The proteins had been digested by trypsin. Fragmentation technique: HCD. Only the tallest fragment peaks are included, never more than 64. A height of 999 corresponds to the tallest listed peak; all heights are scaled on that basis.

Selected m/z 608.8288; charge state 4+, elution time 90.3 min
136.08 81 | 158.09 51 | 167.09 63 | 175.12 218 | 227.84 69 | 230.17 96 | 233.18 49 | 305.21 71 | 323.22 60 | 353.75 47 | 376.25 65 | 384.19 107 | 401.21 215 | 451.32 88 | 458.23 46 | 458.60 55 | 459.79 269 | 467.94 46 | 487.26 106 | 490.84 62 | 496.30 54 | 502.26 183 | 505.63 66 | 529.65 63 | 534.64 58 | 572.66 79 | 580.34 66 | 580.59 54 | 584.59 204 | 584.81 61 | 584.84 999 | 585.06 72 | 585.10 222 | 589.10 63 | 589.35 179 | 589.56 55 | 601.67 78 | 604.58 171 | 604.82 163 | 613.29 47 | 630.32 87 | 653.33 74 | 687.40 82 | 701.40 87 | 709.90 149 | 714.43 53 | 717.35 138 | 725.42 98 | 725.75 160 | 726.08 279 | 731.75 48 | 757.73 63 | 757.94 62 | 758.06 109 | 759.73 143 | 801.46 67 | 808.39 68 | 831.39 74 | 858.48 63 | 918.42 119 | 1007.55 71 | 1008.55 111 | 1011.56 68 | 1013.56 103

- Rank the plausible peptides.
  * (tmtpro)-K(tmtpro)REESYLSNSQTPER [0.99]

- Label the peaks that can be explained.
  136.08 = imm. Y; 158.09 = y1-17; 175.12 = y1; 305.21 = cleaved tag; 384.19 = y3-17; 401.21 = y3; 467.94 = b6^3; 502.26 = y4; 505.63 = b7^3; 534.64 = b8^3; 572.66 = b9^3; 601.67 = b10^3; 604.58 = precursor-17^4; 604.82 = precursor-17^4 iso1; 613.29 = y5-17; 630.32 = y5; 701.40 = b6^2; 717.35 = y6; 757.94 = b7^2; 801.46 = b8^2; 831.39 = y7; 858.48 = b9^2; 918.42 = y8; 1007.55 = b12-18^2